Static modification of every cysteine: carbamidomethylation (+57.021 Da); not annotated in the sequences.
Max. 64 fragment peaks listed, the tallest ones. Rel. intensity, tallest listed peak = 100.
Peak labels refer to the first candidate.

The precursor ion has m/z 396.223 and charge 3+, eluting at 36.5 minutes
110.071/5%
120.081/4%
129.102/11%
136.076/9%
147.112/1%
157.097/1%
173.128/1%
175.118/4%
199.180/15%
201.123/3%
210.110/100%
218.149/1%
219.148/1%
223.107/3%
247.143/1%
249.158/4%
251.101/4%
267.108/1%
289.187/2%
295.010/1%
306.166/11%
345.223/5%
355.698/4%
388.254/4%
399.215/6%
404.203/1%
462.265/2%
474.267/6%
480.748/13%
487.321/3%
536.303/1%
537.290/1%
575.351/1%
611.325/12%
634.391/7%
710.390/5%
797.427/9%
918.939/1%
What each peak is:
- 175.12: y1
- 345.22: y3
- 474.27: y4
- 611.33: y5
- 306.17: y5(2+)
- 710.39: y6
- 355.70: y6(2+)
- 797.43: y7
- 399.22: y7(2+)
- 480.75: y8(2+)
- 537.29: y9(2+)
- 199.18: a2
- 110.07: H immonium
- 136.08: Y immonium
Best hit: LLYSVHEGIR (prob. 0.99)
Mods: none
Molecular formula: C54H87N15O15
Explained intensity: 40%
Bond coverage: 8 of 9
From protein: Prolow-density lipoprotein receptor-related protein 1 (LRP1, Q07954)
Protein positions: 1893-1902

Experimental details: The biological source of the sample is Homo sapiens. The method of fragmentation was HCD.